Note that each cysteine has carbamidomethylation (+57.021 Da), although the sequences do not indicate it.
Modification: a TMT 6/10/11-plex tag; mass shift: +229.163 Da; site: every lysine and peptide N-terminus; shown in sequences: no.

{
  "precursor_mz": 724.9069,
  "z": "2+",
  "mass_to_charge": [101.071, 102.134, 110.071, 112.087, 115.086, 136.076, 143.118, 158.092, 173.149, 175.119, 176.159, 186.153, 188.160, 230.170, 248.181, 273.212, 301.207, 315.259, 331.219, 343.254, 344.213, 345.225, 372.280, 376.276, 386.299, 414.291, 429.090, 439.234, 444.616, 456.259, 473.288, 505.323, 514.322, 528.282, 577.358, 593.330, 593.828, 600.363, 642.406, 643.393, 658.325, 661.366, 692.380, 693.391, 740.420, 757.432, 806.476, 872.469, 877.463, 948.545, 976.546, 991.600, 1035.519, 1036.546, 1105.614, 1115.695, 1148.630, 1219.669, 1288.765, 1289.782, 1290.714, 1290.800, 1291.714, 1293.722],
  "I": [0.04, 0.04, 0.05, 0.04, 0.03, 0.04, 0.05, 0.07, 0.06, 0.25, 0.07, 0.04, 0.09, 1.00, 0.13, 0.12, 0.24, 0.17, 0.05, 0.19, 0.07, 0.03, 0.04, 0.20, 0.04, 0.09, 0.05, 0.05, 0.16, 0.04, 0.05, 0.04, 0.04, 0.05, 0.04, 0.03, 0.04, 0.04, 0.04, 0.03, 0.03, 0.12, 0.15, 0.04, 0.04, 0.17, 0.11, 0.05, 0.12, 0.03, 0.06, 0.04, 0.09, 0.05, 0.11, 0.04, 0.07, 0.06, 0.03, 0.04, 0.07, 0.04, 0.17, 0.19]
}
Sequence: AIYDNAVQGLR
Reliability: 0.99
Modified residues: only the fixed ones
Error: +0.4 ppm
Explained intensity: 47%
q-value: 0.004
Protein match: Leucine-rich repeat-containing protein 59 (Lrrc59, Q5RJR8)
Location: 282-292
Protein's organism: Rattus norvegicus
Observed mass: 1447.799 Da
Residues whose order the peaks leave open: G9-L10
Fragment matches: 175.119 (y1); 345.225 (y3); 473.288 (y4); 643.393 (y6); 757.432 (y7); 872.469 (y8); 1035.519 (y9); 301.207 (b1); 414.291 (b2); 577.358 (b3); 692.380 (b4); 877.463 (b6); 976.546 (b7); 158.092 (y1-NH3); 456.259 (y4-NH3); 273.212 (a1); 386.299 (a2); 101.071 (imm(Q)); 112.087 (imm(R-NH3)); 136.076 (imm(Y)); 230.170 (tag ion)

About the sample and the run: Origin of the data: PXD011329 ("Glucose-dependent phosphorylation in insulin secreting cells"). Taxon: Rattus norvegicus. Experimental condition: strain: INS-1E; material: cell lysate; medium: Krebs-Ringer bicarbonate HEPES buffer; multiplexed conditions: high glucose 16.7 mM and low glucose 2.5 mM at 5, 30 and 60 min. Digestion protease: trypsin. These spectra were measured on LTQ Orbitrap Elite.